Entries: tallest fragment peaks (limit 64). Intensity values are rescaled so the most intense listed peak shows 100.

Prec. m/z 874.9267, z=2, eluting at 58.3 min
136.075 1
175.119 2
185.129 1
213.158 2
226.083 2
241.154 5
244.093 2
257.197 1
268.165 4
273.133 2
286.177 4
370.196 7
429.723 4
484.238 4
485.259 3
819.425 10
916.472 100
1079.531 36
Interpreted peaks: y9 916.472, y10 1079.531, y8 819.425, b3 370.196, b2 241.154, b4 484.238, a2 213.158, internal EN 244.093, internal EN-H2O 226.083, immonium Y 136.075
Putative peptide: (fo)-VLENWYPTAEAGKDK 35%
Precursor neutral mass: 1747.839 Da

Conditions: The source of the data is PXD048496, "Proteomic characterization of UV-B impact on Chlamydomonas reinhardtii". Sample: Chlamydomonas reinhardtii. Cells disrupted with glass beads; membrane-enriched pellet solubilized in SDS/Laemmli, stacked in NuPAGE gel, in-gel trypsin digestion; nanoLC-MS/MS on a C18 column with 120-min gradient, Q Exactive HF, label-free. Experimental condition: material: cells, membrane-enriched pellet; treatment: UV-B; time: 16 h; medium: High Salt Medium. Digestion: trypsin. Data acquired on Q Exactive HF.